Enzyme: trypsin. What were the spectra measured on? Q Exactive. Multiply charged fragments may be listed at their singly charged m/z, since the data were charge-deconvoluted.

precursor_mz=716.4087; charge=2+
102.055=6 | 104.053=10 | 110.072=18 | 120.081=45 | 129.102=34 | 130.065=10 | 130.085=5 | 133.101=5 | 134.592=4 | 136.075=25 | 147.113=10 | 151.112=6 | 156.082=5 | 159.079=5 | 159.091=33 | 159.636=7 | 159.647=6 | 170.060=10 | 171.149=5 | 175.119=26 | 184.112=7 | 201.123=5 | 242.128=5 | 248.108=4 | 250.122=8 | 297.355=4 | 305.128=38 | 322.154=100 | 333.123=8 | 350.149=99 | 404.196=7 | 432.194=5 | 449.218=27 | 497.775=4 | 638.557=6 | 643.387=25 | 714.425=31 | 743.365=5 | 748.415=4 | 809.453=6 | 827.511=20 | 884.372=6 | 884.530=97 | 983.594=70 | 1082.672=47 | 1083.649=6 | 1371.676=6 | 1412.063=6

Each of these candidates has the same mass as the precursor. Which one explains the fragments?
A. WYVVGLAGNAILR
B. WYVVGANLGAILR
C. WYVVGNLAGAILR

WYVVGLAGNAILR, listed as A. Ion types: b and y; matched: 9 for A, 7 for B and 7 for C.

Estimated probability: 99%
Peak annotations: 175.119 y1, 643.387 y6, 714.425 y7, 827.511 y8, 884.530 y9, 983.594 y10, 1082.672 y11, 350.149 b2, 449.218 b3, 322.154 a2, 136.075 Imm-Y, 159.091 Imm-W